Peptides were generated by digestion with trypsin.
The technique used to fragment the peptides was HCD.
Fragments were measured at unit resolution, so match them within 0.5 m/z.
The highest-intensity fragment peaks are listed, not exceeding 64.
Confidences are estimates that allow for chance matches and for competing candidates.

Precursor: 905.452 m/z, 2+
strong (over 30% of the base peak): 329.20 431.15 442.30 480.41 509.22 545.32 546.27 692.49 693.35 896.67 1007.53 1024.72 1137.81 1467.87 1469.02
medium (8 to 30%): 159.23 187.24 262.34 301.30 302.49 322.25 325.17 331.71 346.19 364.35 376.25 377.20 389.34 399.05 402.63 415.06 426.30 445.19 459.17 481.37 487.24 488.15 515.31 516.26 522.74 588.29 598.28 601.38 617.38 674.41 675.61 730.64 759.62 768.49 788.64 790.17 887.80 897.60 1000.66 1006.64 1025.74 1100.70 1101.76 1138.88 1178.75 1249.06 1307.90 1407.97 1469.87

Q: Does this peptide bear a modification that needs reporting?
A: Yes, it carries carbamidomethylation on C4.

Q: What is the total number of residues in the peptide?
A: It contains 16 residues.

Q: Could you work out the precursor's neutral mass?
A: (m/z − 1.00728) × 2 = 1808.889 Da.

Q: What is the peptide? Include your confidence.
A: ITQC[+57.0215]GLIQGFPDGTFR
Probability correct: 99%
Close rivals: n/a

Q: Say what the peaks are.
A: 187.24 = a2; 322.25 = y2; 480.41 = y4; 481.37 = y4 iso1; 692.49 = y6; 693.35 = y6 iso1; 1006.64 = y9-H2O; 1024.72 = y9; 1025.74 = y9 iso1; 1100.70 = b10-H2O; 1137.81 = y10; 1138.88 = y10 iso1; 1307.90 = y12; 1467.87 = y13; 1469.02 = y13 iso1

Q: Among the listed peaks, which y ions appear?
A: y2, y4, y6, y9, y10, y12 and y13.

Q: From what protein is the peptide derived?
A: SLH family protein (DR_1124, Q9RVA5), residues 53 to 68.

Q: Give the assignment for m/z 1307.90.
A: The peak at m/z 1307.90 is y12: the last 12 residues (GLIQGFPDGTFR), charge 1+.